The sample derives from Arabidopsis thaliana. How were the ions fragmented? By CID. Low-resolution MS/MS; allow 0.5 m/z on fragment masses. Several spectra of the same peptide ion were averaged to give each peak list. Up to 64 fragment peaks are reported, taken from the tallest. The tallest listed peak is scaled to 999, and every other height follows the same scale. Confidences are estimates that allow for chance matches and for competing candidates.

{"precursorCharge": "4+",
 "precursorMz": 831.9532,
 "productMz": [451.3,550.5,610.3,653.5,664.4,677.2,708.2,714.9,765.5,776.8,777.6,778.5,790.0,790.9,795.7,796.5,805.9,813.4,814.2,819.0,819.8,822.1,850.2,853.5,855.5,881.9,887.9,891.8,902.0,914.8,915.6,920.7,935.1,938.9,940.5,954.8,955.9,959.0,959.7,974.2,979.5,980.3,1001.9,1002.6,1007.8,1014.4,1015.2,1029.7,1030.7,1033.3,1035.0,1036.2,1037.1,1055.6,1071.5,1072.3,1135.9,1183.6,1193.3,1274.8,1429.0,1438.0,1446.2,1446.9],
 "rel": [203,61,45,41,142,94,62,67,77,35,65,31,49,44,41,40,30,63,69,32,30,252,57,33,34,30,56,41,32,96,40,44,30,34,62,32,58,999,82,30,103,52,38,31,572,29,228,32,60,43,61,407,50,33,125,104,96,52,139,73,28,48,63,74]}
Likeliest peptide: (itraq8)-GTM(ox)VIRPYGYAIWEAIQDYLNVK(itraq8) (confidence 90%) or (itraq8)-GTMVIRPYGYAIW(ox)EAIQDYLNVK(itraq8) (confidence 10%)
Formula: C140[13C]14H238N36[15N]2O41S | Theoretical neutral mass: 3323.7838 Da | Protein match: Proline--tRNA ligase, chloroplastic/mitochondrial (OVA6, Q9FYR6) | Position in protein: 94-116 | Taxon: Arabidopsis thaliana
Ion assignments (best match): 451.3 (y_1), 550.5 (y_2), 610.3 (b_3), 664.4 (y_3), 765.5 (b_11 2+), 822.1 (b_12 2+), 914.8 (b_13 2+), 940.5 (y_5), 979.5 (b_14 2+), 1015.2 (b_15 2+), 1055.6 (y_6), 1071.5 (b_16 2+), 1135.9 (b_17 2+), 1183.6 (y_7), 1193.3 (b_18 2+)